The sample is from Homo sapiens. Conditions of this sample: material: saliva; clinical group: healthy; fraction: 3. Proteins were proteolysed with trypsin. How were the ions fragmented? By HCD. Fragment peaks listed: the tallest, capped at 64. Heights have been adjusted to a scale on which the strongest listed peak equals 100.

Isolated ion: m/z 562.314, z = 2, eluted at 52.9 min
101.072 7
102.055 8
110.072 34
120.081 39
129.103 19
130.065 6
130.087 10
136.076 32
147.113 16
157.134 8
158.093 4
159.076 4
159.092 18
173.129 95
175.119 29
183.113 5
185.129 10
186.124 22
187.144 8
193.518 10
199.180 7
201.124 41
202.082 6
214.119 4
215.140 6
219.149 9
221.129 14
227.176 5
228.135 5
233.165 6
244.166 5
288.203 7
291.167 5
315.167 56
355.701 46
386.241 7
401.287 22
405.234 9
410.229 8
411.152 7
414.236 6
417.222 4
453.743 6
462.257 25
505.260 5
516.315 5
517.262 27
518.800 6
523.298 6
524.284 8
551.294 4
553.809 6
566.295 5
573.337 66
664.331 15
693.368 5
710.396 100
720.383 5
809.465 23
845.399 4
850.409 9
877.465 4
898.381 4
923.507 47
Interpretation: SINVHGDLLR
Confidence in the match: high
Lower-ranked matches: none found
Modifications: none; Monoisotopic mass: 1122.6146 Da; Explained intensity: 66%; Protein match: Exophilin-5 (EXPH5, Q8NEV8); Location: 1799-1808; Organism: Homo sapiens; Measured neutral mass: 1122.613 Da
Peak assignments:
Imm-H	110.072
y1-NH3	158.093
a2	173.129
y1	175.119
b2-H2O	183.113
int. NV-CO	186.124
int. LL-CO	199.180
b2	201.124
int. NV	214.119
int. LL	227.176
int. IN	228.135
y2	288.203
b3	315.167
y6²⁺	355.701
a4	386.241
y3	401.287
y7²⁺	405.234
b4	414.236
y8-NH3²⁺	453.743
y8²⁺	462.257
y4	516.315
y9²⁺	518.800
a5	523.298
b5	551.294
y5	573.337
y6-NH3	693.368
y6	710.396
y7	809.465
y8	923.507